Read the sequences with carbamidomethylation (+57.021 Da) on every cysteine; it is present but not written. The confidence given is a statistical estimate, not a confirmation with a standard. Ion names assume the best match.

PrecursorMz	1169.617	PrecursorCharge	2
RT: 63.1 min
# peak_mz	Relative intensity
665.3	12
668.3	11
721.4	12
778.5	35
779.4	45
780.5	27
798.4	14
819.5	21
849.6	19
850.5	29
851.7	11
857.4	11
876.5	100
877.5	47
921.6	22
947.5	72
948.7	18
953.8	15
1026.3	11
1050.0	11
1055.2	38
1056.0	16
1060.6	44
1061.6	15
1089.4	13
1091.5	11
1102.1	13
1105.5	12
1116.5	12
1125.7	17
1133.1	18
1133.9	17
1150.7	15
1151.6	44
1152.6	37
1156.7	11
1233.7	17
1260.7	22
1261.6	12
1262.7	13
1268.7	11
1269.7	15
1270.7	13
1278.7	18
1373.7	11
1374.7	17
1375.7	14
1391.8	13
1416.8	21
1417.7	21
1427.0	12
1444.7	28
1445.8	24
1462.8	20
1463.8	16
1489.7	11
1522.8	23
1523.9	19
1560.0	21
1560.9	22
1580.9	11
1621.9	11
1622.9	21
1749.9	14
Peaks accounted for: y7 = 819.5, y8 +G = 876.5, y9 +A = 947.5, y10 +L = 1060.6, y12 +SL = 1260.7, y13 +D = 1375.7, y14 +F = 1522.8, y15 +V = 1621.9, y16 +Q = 1749.9, y19²⁺ +PYV = 1055.2, b12 = 1278.7, b13 +L = 1391.8, b14 +A = 1462.8, y11-NH3 = 1156.7, b8-H2O = 798.4, b13-H2O = 1373.7, b13-NH3 = 1374.7, b14-H2O = 1444.7, y8 M+1 = 877.5, y9 M+1 = 948.7, y10 M+1 = 1061.6, b14-H2O M+1 = 1445.8, b14 M+1 = 1463.8, y14 M+1 = 1523.9
Top candidate: GTAPYVQVFDSLLAGPVAEYLK
Assignment confidence: probable
Elemental formula: C110H168N24O32 | Calculated monoisotopic mass: 2337.2256 Da | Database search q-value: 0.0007 | Neutral mass: 2337.219 Da

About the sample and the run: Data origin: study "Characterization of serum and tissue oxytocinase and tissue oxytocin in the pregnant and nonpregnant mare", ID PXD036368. Species of origin: Equus caballus. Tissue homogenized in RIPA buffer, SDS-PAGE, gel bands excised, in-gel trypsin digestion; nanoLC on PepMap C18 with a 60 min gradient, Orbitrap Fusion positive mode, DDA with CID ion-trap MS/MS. The digest was prepared with trypsin. Analysis was carried out on Orbitrap Fusion. Fragment m/z values are accurate only to about 0.5.